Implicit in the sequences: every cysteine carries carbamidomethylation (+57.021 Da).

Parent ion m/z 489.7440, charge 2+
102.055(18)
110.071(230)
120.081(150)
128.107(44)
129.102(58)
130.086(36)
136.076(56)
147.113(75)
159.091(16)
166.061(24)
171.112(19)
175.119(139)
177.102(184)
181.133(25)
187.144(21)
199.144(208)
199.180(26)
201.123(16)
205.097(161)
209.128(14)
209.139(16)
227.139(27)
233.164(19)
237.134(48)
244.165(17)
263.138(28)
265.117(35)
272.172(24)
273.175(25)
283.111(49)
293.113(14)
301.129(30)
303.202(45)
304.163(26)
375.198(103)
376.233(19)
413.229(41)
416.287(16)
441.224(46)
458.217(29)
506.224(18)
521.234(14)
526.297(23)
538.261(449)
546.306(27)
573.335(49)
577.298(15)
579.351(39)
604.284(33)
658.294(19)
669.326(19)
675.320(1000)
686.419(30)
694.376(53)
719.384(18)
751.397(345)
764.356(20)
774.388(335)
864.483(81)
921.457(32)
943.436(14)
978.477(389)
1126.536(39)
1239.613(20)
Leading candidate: GFVHYAER, secure, 99%
Modified residues: none
Chemical formula: C45H63N13O12
Calculated mass: 977.4719 Da
Specificity: one end was not made by the enzyme
Order not fixed by the main ion series: none
Assignments:
175.119	y1
375.198	y3
538.261	y4
774.388	y6
921.457	y7
205.097	b2
304.163	b3
441.224	b4
604.284	b5
675.320	b6
521.234	y4-NH3
658.294	y5-NH3
177.102	a2
413.229	a4
978.477	parent
209.139	internal VH-CO
237.134	internal VH
301.129	internal HY
102.055	immonium E
110.071	immonium H
120.081	immonium F
136.076	immonium Y

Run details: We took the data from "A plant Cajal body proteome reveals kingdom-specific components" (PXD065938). The sample was sourced from Nicotiana benthamiana. Conditions of this sample: material: leaf nuclear fractions and isolated Cajal bodies; extract: fluorescence-activated sorted nuclei and particles, crosslink reversed; method: label-free, Orbitrap Exploris 480, top20 HCD; pooled peak list. Protease: trypsin. Processing: isotope clusters collapsed and converted to charge 1; other peaks left as measured.